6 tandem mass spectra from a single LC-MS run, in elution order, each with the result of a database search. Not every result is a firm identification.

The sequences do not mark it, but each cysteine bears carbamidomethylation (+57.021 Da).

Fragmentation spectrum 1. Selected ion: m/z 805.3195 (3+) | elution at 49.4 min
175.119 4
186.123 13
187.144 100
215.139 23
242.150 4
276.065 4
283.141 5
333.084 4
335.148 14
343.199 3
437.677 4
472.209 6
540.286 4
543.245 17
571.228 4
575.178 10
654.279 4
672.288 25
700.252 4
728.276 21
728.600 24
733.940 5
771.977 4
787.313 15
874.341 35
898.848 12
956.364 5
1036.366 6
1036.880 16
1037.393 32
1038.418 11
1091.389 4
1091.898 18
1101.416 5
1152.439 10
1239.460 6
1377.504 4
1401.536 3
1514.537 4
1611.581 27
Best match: TLQCDGKPDCSDYSDEAHCR
Assignment confidence: 99%
Modified residues: only the fixed ones
Mass error: -0.1 ppm
Matched intensity: 73%
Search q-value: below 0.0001
Residues the ladder does not order: T1-L2, G6-K7, D12-Y13
Peak annotations: {"175.12": "y1", "335.15": "y2", "472.21": "y3", "543.25": "y4", "672.29": "y5", "787.31": "y6", "874.34": "y7", "437.68": "y7(2+)", "1152.44": "y9", "1239.46": "y10", "700.25": "y11(2+)", "1514.54": "y12", "1611.58": "y13", "898.85": "y15(2+)", "956.36": "y16(2+)", "733.94": "y18(3+)", "215.14": "b2", "343.20": "b3", "654.28": "y5-H2O", "1091.90": "y18-NH3(2+)", "187.14": "a2", "186.12": "internal GK", "242.15": "internal LQ", "276.07": "internal CD", "333.08": "internal CDG", "575.18": "internal PDCSD"}

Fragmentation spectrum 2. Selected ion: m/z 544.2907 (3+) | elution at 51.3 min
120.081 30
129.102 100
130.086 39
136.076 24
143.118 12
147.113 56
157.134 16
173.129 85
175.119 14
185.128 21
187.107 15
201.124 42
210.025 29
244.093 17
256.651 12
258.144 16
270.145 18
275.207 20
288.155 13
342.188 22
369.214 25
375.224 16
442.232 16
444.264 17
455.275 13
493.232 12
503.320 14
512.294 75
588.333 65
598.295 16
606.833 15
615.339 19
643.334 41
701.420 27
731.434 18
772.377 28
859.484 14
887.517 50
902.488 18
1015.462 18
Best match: RANLGMEQDIKVEK
Assignment confidence: 99%
Modified residues: none
Mass error: -0.3 ppm
Matched intensity: 45%
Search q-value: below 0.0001
Residues the ladder does not order: R1-N3, V12-E13
Peak annotations: {"147.11": "y1", "375.22": "y3", "503.32": "y4", "731.43": "y6", "859.48": "y7", "342.19": "b3", "455.28": "b4", "512.29": "b5", "256.65": "b5(2+)", "643.33": "b6", "772.38": "b7", "1015.46": "b9", "129.10": "y1-H2O", "130.09": "y1-NH3", "258.14": "y2-H2O", "615.34": "a6"}

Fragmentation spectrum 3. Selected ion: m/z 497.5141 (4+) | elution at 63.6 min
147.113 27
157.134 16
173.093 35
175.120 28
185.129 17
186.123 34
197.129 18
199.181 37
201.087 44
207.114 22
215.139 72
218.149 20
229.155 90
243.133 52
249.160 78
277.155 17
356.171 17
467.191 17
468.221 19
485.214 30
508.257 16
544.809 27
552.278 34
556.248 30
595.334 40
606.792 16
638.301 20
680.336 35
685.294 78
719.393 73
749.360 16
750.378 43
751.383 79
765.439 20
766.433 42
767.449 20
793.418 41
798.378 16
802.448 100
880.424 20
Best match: AFHEAEITTGKPTCLLAK
Assignment confidence: 99%
Modified residues: only the fixed ones
Mass error: +1.4 ppm
Matched intensity: 28%
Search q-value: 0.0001
Residues the ladder does not order: A1-H3, T9-K11, P12-L16
Peak annotations: {"147.11": "y1", "218.15": "y2", "802.45": "y7", "544.81": "y10(2+)", "595.33": "y11(2+)", "356.17": "b3", "485.21": "b4", "556.25": "b5", "685.29": "b6", "798.38": "b7", "467.19": "internal HEAE"}

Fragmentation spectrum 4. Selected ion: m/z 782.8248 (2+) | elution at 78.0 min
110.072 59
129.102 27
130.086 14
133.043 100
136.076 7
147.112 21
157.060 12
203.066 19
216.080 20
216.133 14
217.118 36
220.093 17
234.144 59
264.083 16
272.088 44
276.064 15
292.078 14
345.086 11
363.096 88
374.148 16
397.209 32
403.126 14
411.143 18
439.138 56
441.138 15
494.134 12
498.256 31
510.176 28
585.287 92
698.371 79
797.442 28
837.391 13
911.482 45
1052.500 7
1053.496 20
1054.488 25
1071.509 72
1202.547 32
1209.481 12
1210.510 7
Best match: SDCMCNVLSTYSK
Assignment confidence: 99%
Modified residues: only the fixed ones
Mass error: -1.1 ppm
Matched intensity: 74%
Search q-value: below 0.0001
Residues the ladder does not order: S1-D2
Peak annotations: {"147.11": "y1", "234.14": "y2", "397.21": "y3", "498.26": "y4", "585.29": "y5", "698.37": "y6", "797.44": "y7", "911.48": "y8", "1071.51": "y9", "1202.55": "y10", "203.07": "b2", "363.10": "b3", "494.13": "b4", "129.10": "y1-H2O", "130.09": "y1-NH3", "216.13": "y2-H2O", "217.12": "y2-NH3", "1053.50": "y9-H2O", "1054.49": "y9-NH3", "345.09": "b3-H2O", "264.08": "internal CM-CO", "276.06": "internal DC", "292.08": "internal CM", "374.15": "internal CNV", "133.04": "imm C(cam)", "136.08": "imm Y"}

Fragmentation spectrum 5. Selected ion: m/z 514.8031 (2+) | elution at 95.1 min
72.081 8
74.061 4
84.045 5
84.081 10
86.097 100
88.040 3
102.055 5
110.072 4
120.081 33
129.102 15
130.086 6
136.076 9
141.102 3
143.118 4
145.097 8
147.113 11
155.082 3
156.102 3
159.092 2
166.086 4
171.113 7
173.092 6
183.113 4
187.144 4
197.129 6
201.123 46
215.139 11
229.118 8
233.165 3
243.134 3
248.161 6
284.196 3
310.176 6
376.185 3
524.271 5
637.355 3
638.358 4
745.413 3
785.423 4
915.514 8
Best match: IGLENLLEK
Assignment confidence: 70%
Alternative assignments: LGLLGVAEEK - 30%
Peak annotations (best match): {"147.11": "y1", "745.41": "y6", "915.51": "y8", "171.11": "b2", "284.20": "b3", "129.10": "y1-H2O", "130.09": "y1-NH3", "143.12": "a2", "84.05": "imm E-H2O", "84.08": "imm K-NH3", "86.10": "imm L/I", "102.06": "imm E"}

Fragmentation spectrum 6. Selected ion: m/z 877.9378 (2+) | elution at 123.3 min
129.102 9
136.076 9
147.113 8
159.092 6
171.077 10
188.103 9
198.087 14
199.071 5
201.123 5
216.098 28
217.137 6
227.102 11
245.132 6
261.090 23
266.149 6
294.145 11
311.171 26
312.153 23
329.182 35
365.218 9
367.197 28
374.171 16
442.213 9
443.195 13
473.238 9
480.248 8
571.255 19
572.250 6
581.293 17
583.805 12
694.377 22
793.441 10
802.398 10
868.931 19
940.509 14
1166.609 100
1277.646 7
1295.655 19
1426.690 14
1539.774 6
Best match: QSLMEPEFVLTDFAK
Assignment confidence: 99%
Modified residues: none
Mass error: +0.8 ppm
Matched intensity: 86%
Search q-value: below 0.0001
Residues the ladder does not order: Q1-S2, P6-E7, F13-A14
Peak annotations: {"147.11": "y1", "365.22": "y3", "480.25": "y4", "581.29": "y5", "694.38": "y6", "793.44": "y7", "940.51": "y8", "1166.61": "y10", "583.81": "y10(2+)", "1295.66": "y11", "1426.69": "y12", "1539.77": "y13", "216.10": "b2", "329.18": "b3", "129.10": "y1-H2O", "201.12": "y2-NH3", "1277.65": "y11-H2O", "198.09": "b2-H2O", "199.07": "b2-NH3", "311.17": "b3-H2O", "312.15": "b3-NH3", "442.21": "b4-H2O", "443.20": "b4-NH3", "571.26": "b5-H2O", "188.10": "a2", "868.93": "precursor-H2O(2+)", "217.14": "internal LM-CO", "227.10": "internal EP", "245.13": "internal LM", "261.09": "internal ME", "374.17": "internal PEF", "473.24": "internal PEFV"}

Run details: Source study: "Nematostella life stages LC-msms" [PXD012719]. The material is from Nematostella vectensis. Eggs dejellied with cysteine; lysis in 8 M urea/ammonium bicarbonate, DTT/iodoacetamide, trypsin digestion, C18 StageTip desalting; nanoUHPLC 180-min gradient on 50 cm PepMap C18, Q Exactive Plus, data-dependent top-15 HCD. Proteins were proteolysed with trypsin. Method used for fragmentation: HCD.